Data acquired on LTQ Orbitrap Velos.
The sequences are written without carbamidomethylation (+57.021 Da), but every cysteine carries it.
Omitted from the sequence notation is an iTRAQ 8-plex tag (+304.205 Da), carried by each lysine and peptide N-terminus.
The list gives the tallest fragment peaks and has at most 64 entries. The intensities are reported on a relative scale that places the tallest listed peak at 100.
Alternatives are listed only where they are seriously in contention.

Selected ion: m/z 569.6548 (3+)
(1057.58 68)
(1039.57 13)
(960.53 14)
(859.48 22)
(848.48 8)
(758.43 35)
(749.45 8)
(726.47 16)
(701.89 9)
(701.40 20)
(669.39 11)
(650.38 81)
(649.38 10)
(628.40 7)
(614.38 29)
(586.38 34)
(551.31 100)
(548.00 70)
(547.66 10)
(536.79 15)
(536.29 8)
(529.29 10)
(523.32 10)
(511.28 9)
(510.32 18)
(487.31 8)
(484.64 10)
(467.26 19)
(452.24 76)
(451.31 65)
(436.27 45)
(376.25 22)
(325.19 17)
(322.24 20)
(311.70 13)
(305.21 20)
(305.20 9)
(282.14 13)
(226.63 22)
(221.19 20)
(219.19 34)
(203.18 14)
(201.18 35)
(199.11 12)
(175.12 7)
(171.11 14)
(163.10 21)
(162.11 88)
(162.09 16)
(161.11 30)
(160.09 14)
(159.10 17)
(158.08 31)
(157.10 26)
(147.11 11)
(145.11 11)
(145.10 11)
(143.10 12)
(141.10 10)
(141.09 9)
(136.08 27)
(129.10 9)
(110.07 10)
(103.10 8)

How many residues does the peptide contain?
It has 10 residues.

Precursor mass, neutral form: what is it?
Mass (neutral) 1705.943 Da, computed as (m/z − 1.00728) × 3.

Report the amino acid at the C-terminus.
Lysine, K.

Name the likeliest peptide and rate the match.
M[Oxidation]VVPTTGSYK
ID confidence: high
Other possibilities: nothing close

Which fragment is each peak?
136.08	imm Y
305.21	whole tag
451.31	y1
452.24	b1
487.31	b2-CH4SO
523.32	a2
529.29	y7²⁺
551.31	b2
586.38	b3-CH4SO
614.38	y2
650.38	b3
701.40	y3
758.43	y4
848.48	b5
859.48	y5
960.53	y6
1039.57	y7-H2O
1057.58	y7

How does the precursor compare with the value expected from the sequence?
-6.3 ppm, based on a calculated m/z of 569.6584.

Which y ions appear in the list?
y1, y2, y3, y4, y5, y6 and y7.

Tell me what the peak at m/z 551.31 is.
m/z 551.31 corresponds to b2, i.e. the first 2 residues (MV), charge 1+.